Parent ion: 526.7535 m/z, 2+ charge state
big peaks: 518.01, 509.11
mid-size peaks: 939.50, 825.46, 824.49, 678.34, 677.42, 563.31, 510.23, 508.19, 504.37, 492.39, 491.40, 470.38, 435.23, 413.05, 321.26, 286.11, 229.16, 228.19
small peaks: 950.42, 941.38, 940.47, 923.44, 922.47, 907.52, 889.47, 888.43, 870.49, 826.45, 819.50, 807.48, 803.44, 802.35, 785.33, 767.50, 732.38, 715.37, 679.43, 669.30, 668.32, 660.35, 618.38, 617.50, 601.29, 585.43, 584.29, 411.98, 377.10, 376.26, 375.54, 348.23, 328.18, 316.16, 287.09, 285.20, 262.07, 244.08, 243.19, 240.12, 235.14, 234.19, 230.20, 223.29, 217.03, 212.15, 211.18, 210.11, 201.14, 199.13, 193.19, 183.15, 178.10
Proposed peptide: LN[Deamidated]FNQNSSK, 75%; alternatively LNFN[Deamidated]QNSSK, 20%
Protein match: SWI/SNF complex subunit SWI3 (SWI3, P32591)
Position in protein: 727-735
Ion assignments (best match): 518.01 parent-H2O 2+ | 824.49 y7 | 677.42 y6 | 413.05 y7 2+ | 939.50 y8 | 435.23 y4 | 678.34 y6 isotope | 563.31 y5 | 470.38 y8 2+ | 229.16 b2 | 321.26 y3 | 376.26 b3 | 940.47 y8 isotope | 348.23 a3 | 234.19 y2 | 660.35 y6-NH3 | 618.38 b5 | 601.29 b5-NH3 | 211.18 b2-H2O | 201.14 a2 | 732.38 b6 | 819.50 b7 | 922.47 y8-NH3 | 715.37 b6-NH3 | 888.43 b8-H2O | 802.35 b7-NH3 | 807.48 y7-NH3 | 923.44 y8-NH3 isotope

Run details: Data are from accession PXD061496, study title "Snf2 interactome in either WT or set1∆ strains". The sample material stems from Saccharomyces cerevisiae. Recorded for this sample: material: Snf2-GFP affinity purification; extract: GFP nanobody pull-down, in-gel trypsin digest. Digestion of the proteins employed trypsin. Measured on Orbitrap Fusion. Fragment tolerance: 0.5 m/z.